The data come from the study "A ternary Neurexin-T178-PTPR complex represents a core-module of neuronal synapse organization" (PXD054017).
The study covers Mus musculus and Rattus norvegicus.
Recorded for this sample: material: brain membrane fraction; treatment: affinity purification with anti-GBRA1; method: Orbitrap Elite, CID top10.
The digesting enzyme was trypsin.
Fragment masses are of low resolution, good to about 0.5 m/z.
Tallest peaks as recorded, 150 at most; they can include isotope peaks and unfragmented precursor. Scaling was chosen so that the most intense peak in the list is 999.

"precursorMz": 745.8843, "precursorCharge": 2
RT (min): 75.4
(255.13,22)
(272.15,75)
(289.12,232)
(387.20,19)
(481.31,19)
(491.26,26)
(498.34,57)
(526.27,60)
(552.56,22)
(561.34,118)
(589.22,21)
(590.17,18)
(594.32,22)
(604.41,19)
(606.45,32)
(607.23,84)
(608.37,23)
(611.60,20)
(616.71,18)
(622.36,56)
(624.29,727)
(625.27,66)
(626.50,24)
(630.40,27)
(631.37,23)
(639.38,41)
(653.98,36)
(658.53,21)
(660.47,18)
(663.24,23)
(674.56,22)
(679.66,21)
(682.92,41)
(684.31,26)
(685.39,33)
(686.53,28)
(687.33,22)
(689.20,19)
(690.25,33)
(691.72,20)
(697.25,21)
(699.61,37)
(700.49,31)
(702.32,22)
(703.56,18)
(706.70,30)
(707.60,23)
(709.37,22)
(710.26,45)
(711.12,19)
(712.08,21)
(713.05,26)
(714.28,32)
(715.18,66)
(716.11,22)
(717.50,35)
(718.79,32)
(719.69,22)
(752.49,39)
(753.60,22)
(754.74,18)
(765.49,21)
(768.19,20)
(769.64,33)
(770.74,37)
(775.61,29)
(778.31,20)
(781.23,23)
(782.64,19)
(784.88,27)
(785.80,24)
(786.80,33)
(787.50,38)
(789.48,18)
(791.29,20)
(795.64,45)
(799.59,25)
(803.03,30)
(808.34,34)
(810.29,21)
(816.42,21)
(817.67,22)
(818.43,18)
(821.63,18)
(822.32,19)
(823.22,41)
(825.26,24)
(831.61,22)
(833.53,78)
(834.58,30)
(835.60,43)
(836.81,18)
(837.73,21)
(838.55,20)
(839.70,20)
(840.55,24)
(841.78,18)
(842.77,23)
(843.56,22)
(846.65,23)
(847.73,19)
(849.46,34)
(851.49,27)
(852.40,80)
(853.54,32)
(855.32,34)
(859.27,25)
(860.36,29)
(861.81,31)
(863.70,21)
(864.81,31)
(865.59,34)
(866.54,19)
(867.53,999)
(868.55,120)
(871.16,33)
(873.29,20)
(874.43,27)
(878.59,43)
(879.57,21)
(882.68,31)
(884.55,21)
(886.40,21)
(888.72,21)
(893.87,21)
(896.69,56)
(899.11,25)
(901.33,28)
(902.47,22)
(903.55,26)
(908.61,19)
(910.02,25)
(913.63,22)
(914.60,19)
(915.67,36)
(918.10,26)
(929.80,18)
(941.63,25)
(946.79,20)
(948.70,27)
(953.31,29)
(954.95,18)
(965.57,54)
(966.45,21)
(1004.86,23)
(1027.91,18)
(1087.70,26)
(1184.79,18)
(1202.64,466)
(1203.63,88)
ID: (+27.99)-ILDRLLDGYDNR
P(correct): 85%
Mods: formylation on the N-terminus
Chemical formula: C64H103N19O22
Calculated mass: 1489.7525 Da
Mass error: +1.0 ppm
Cleavages seen: 7 of 11
Observed mass: 1489.754 Da
Peak assignments:
- y(2), 289.12
- y(5), 624.29
- y(7), 852.40
- y(8), 965.57
- y(9)++, 561.34
- b(2), 255.13
- b(4), 526.27
- b(5), 639.38
- b(6), 752.49
- b(7), 867.53
- b(10), 1202.64
- y(2)-NH3, 272.15
- y(5)-NH3, 607.23
- b(5)-NH3, 622.36
- b(7)-H2O, 849.46
- a(4), 498.34
- y(5)-NH3 iso1, 608.37
- y(5) iso1, 625.27
- b(6) iso1, 753.60
- y(7) iso1, 853.54
- b(7) iso1, 868.55
- y(8) iso1, 966.45
- b(10) iso1, 1203.63